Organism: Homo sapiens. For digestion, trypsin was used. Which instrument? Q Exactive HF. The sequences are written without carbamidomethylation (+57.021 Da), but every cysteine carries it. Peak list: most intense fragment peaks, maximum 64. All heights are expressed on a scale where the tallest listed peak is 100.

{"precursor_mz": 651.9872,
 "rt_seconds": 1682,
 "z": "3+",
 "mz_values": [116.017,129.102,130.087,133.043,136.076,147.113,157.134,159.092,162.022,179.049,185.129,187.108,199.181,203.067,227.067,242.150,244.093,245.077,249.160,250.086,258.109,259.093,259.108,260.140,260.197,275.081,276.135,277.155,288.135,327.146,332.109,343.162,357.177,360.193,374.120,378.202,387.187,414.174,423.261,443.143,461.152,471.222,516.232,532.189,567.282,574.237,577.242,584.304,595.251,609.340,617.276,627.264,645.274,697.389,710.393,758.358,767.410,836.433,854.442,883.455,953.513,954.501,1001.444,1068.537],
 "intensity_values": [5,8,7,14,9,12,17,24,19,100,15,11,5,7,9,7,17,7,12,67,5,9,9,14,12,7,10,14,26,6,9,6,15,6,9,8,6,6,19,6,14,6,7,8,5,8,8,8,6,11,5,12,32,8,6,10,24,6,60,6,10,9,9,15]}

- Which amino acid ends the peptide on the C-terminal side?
  Residue: lysine (K).

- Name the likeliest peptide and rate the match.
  {"LASDEEIQDVSGTWYLK": "99%"}

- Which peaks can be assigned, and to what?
  129.102 → y1-H2O
130.087 → y1-NH3
136.076 → immonium Y
147.113 → y1
157.134 → a2
159.092 → immonium W
185.129 → b2
260.197 → y2
332.109 → internal-SDE
343.162 → internal-QDV
357.177 → internal-IQD
374.120 → internal-DEE
387.187 → b4
423.261 → y3
461.152 → internal-SDEE
516.232 → b5
609.340 → y4
617.276 → a6
627.264 → b6-H2O
645.274 → b6
710.393 → y5
758.358 → b7
767.410 → y6
836.433 → y7-H2O
854.442 → y7
953.513 → y8
1001.444 → b9
1068.537 → y9

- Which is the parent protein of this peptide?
  Lipocalin-1 (LCN1, P31025), residues 22 to 38; it is shared, with other genes numbering 1.

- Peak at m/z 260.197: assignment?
  m/z 260.197, ion y2, the last 2 residues (LK), charge 1+.

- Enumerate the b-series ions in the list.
  b2, b4, b5, b6, b7 and b9.

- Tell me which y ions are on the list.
  y1, y2, y3, y4, y5, y6, y7, y8 and y9.